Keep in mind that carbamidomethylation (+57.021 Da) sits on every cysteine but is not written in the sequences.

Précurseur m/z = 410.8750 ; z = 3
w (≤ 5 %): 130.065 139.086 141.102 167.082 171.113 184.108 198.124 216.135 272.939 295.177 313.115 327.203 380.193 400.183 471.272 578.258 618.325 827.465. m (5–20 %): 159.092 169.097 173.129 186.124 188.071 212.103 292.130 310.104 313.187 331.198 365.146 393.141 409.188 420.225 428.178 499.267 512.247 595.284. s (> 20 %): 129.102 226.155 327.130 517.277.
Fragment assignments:
- 292.130: y2 +SW
- 420.225: y3 +K
- 517.277: y4 +P
- 618.325: y5 +T
- 186.124: b2 +GK
- 512.247: b5 +PND
- 499.267: y4-H2O
- 409.188: y7-NH3²⁺
- 169.097: b2-NH3
- 380.193: b4-NH3
- 595.284: b6-H2O
- 295.177: int. PKS-H2O
- 313.187: int. PKS
- 327.130: int. PND
- 327.203: int. TPK
- 428.178: int. PNDT
- 159.092: imm W
Peptide matches: {"GKPNDTTPKSW": "99%"}
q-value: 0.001 | From protein: Putative H/ACA ribonucleoprotein complex subunit 4 (dkc-1, O17919) | Protein's organism: Caenorhabditis elegans | Order not fixed by the main ion series: G1-K2, P3-D5, S10-W11

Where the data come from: Material from Caenorhabditis elegans was analysed. Experimental condition: strain: syp-4::ha(ie29); gfp::cosa-1(meIs8); genotype: HA-tagged SYP-4, GFP-tagged COSA-1; material: meiotic nuclei from germline; time: young adult (48 hours after L1); medium: peptone-enriched nematode growth medium with E. coli OP50; treatment: bait: anti-HA antibody (SYP-4::HA); extract: anti-HA immunoprecipitation, in-gel digestion. Digested with chymotrypsin.